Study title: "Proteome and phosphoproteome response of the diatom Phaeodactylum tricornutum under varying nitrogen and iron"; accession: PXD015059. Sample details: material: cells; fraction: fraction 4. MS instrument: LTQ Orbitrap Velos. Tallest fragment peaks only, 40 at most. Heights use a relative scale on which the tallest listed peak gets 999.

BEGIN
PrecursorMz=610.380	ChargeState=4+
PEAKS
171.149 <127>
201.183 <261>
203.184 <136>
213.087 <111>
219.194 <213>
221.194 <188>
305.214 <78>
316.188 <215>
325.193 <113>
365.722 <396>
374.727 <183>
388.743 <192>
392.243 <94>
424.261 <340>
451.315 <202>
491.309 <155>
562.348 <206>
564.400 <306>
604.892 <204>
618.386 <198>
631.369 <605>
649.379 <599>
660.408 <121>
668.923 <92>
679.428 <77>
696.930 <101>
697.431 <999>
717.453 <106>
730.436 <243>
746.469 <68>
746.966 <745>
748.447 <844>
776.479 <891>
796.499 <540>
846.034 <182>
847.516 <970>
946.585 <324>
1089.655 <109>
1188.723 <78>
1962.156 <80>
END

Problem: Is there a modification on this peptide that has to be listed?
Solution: Affirmative: an iTRAQ 8-plex tag on the N-terminus, an iTRAQ 8-plex tag on K11 and an iTRAQ 8-plex tag on K15.

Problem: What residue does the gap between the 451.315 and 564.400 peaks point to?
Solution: Observed difference: 113.085. Matching residue: leucine or isoleucine (L/I). Residue mass: 113.084.

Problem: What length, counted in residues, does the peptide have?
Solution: A total of 15 residues.

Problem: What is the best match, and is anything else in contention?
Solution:
- [iTRAQ8plex]-SVASVVVVGQK[iTRAQ8plex]PDIK[iTRAQ8plex] - 0.99

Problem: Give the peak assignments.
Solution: 213.087: int(PD), 305.214: tag ion, 388.743: y4++, 392.243: b1, 451.315: y1, 491.309: b2, 562.348: b3, 564.400: y2, 604.892: y5++, 618.386: int(GQK[iTRAQ8plex]), 631.369: b4-H2O, 649.379: b4, 660.408: y6-NH3++, 668.923: y6++, 679.428: y3, 697.431: y7++, 717.453: int(VGQK[iTRAQ8plex]), 730.436: b5-H2O, 746.966: y8++, 748.447: b5, 776.479: y4, 796.499: y9++, 846.034: y10++, 847.516: b6, 946.585: b7

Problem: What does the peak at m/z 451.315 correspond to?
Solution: The ion y1 accounts for m/z 451.315: the last residue (K), charge 1+.

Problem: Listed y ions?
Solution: y1, y2, y3, y4, y5, y6, y7, y8, y9 and y10.

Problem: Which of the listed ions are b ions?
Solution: b1, b2, b3, b4, b5, b6 and b7.